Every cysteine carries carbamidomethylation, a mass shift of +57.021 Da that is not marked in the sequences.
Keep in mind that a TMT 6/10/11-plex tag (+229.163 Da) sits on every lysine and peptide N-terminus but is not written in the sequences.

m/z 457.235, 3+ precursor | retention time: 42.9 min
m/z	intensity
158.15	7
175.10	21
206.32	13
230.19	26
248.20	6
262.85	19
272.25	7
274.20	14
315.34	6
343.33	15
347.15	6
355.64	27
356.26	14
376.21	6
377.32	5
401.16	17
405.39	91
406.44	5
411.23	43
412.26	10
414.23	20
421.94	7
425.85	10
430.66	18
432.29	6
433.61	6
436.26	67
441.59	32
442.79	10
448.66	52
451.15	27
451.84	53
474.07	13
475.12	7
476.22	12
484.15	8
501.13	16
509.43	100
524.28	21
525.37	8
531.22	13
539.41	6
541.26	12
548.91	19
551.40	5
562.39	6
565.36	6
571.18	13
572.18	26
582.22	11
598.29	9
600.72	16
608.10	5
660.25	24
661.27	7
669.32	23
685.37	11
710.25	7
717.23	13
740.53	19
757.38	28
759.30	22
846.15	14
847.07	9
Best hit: EDGEGEIHVR (prob. 99%)
PTMs: only the fixed ones; Chemical formula: C54[13C]4H93N16[15N]O21; Calculated mass: 1368.6836 Da; Share of listed intensity explained: 31%; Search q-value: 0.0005; Protein match: Diatom spindle kinesin-1 (PAPYR_6491, A0ABQ8UHT0); Organism: Paratrimastix pyriformis; Neutral mass: 1368.683 Da
Interpreted peaks:
158.15 → y1-NH3
175.10 → y1
206.32 → y3++
262.85 → y4++
274.20 → y2
355.64 → y6++
411.23 → y3
412.26 → y3 M+1
448.66 → y8++
474.07 → b2
524.28 → y4
525.37 → y4 M+1
531.22 → b3
548.91 → b8++
598.29 → b9++
660.25 → b4
661.27 → b4 M+1
710.25 → y6
717.23 → b5
846.15 → b6
847.07 → b6 M+1

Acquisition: The origin of the sample is Paratrimastix pyriformis. Digest: trypsin. The peptide ions were fragmented by CID; the mass spectrometer was Orbitrap Fusion. Low-resolution MS/MS; allow 0.5 m/z on fragment masses.